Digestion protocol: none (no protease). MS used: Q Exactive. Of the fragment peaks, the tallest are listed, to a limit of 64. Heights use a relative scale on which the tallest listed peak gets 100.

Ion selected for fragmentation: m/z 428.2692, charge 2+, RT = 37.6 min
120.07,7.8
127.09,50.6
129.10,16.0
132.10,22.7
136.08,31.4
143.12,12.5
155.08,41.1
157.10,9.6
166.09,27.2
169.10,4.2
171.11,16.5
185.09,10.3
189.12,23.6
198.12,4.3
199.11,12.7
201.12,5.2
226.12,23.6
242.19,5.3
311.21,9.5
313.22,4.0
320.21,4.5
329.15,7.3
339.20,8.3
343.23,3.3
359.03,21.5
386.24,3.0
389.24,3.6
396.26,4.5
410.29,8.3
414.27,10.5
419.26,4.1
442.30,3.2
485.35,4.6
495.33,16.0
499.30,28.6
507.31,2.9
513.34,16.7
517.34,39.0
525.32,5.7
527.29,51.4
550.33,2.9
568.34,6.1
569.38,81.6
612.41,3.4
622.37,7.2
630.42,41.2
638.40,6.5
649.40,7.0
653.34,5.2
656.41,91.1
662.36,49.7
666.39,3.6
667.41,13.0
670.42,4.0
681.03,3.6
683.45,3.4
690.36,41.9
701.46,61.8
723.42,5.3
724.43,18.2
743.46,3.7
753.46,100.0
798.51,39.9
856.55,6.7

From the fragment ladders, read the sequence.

The precursor at m/z 428.2692 with charge 2+ has a neutral mass of 854.524 Da.

From the C-terminus, the y series, with water plus one proton (19.018) as its origin:
y1 132.10: +113.08 = L/I
y2 189.12: +57.02 = G
y4 389.24: +200.12 = possibly L/I + S, or T + V (order not shown)
y5 517.34: +128.10 = K
y6 630.42: +113.08 = L/I
y7 701.46: +71.04 = A
y8 798.51: +97.05 = P
Beyond the last y ion, up to the whole peptide (MH+): 57.02 = G

b series, N-terminal residue first, counted from a proton (1.007):
b2 155.08: +154.07 = possibly G + P (order not shown)
b3 226.12: +71.04 = A
b4 339.20: +113.08 = L/I
b6 568.34: +229.14 = possibly K + T (order not shown)
b7 667.41: +99.07 = V
b8 724.43: +57.02 = G
Step from the final b ion to the whole peptide (MH+ - H2O): 113.09 = L/I

Joining the ladders at b 568.34 and y 389.24: 101.04 = T

We match the spectrum to GPALKTVGL, calculated mass 854.523 Da. Note that the steps do not separate L from I.

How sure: confident
Peak identities: 132.10: y1 +L, 189.12: y2 +G, 389.24: y4 +TV, 517.34: y5 +K, 630.42: y6 +L, 701.46: y7 +A, 798.51: y8 +P, 155.08: b2 +GP, 226.12: b3 +A, 339.20: b4 +L, 568.34: b6 +KT, 667.41: b7 +V, 724.43: b8 +G, 171.11: y2-H2O, 612.41: y6-H2O, 683.45: y7-H2O, 550.33: b6-H2O, 649.40: b7-H2O, 127.09: a2, 198.12: a3, 311.21: a4, 313.22: internal ALK, 343.23: internal LKT, 386.24: internal KTVG, 414.27: internal ALKT, 442.30: internal LKTV